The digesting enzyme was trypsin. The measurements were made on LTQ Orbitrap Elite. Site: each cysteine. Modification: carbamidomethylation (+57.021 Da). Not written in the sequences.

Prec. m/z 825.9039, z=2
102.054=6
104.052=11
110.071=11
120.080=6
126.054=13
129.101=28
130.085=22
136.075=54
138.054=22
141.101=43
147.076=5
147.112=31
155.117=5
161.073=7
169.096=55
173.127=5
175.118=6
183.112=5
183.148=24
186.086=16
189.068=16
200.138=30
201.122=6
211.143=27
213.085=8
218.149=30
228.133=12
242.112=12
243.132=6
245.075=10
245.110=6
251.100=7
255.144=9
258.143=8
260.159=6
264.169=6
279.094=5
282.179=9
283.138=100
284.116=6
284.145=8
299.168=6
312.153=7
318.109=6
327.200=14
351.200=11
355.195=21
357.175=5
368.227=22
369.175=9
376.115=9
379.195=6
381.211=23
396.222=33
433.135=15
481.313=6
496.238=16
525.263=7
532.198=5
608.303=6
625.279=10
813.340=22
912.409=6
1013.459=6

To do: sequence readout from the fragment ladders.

In neutral form, the 2+ precursor at m/z 825.9039 has a mass of 1649.793 Da.

y fragments, read from the C-terminus, starting with one water and one proton (19.018):
y1 147.112: +128.094 = K
y2 218.149: +71.037 = A
y3 381.211: +163.062 = Y
y4 496.238: +115.027 = D
y5 625.279: +129.041 = E
y7 813.340: +188.061 = possibly G + M, or S + T
y8 912.409: +99.069 = V
y9 1013.459: +101.050 = T
The gap from the last y ion to the whole peptide (MH+) is 637.34, which corresponds to residues not identified by this step

Beginning at a proton (1.007), read the b ions from the N-terminus:
b2 211.143: +210.136 = possibly L/I + P
b3 282.179: +71.036 = A
b4 396.222: +114.043 = N

Given the precursor mass, the b ion at 396.222 and the y ion at 1013.459 break bonds that are 242.13 apart: possibly E + L/I, or K + N

Partial sequence: [gap 210.136]AN[gap 242.13]TV[gap 188.061]EDYAK.

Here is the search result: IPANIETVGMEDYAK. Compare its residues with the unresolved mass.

Gap 210.136 -> IP (210.137)
Gap 242.13 -> IE (242.127)
Gap 188.061 -> GM (188.062)
Calculated mass 1649.797 Da; observed 1649.793 Da.

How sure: near certain, 99%
Annotated peaks: {"imm(E)": 102.054, "imm(M)": 104.052, "y1-H2O": 129.101, "y1-NH3": 130.085, "imm(Y)": 136.075, "y1": 147.112, "a2": 183.148, "y2-H2O": 200.138, "y2-NH3": 201.122, "b2": 211.143, "y2": 218.149, "TVG internal": 258.143, "b3-H2O": 264.169, "b3": 282.179, "PAN internal": 283.138, "ANI internal": 299.168, "GME internal": 318.109, "NIE internal": 357.175, "a4": 368.227, "MED internal": 376.115, "b4-NH3": 379.195, "y3": 381.211, "b4": 396.222, "GMED internal": 433.135, "y4": 496.238, "PANIE internal": 525.263, "y5": 625.279, "y7": 813.340, "y8": 912.409, "y9": 1013.459}